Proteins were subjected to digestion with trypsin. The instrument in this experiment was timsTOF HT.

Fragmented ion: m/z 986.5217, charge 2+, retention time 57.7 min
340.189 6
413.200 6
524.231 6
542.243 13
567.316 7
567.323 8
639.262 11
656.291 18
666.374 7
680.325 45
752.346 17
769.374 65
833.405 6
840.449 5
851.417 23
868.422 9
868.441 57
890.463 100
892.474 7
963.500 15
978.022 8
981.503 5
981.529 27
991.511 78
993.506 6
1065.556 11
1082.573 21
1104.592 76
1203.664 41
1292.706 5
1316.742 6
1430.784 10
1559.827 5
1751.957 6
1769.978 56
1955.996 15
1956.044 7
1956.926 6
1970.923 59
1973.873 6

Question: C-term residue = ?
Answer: Lysine (K).

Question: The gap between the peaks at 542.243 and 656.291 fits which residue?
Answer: Observed difference: 114.048. Matching residue: asparagine (N). Residue mass: 114.043.

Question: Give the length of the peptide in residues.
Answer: It contains 18 residues.

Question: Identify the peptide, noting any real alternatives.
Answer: DSPLENLVLTPLPDGTYK
P(correct): 0.99
Alternatives: none close

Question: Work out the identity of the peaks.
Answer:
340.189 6 int. PLE
413.200 6 b4
524.231 6 b5-H2O
542.243 13 b5
567.316 7 int. PLENL
567.323 8 ?
639.262 11 b6-NH3
656.291 18 b6
666.374 7 ?
680.325 45 y6
752.346 17 b7-NH3
769.374 65 b7
833.405 6 ?
840.449 5 a8
851.417 23 b8-NH3
868.422 9 ?
868.441 57 b8
890.463 100 y8
892.474 7 ?
963.500 15 b9-H2O
978.022 8 ?
981.503 5 ?
981.529 27 b9
991.511 78 y9
993.506 6 ?
1065.556 11 b10-NH3
1082.573 21 b10
1104.592 76 y10
1203.664 41 y11
1292.706 5 b12
1316.742 6 y12
1430.784 10 y13
1559.827 5 y14
1751.957 6 y16-H2O
1769.978 56 y16
1955.996 15 ?
1956.044 7 ?
1956.926 6 ?
1970.923 59 ?
1973.873 6 ?

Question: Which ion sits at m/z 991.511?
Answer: Identity of m/z 991.511: y9 - the last 9 residues (TPLPDGTYK), charge 1+.

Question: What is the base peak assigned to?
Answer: m/z 890.463 is identified as y8, representing the last 8 residues (PLPDGTYK), charge 1+.

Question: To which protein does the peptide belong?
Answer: Uncharacterized protein (D1632_00145, A0A3M7LEV2), residues 110 to 127 (not unique: other genes encoding it, 1).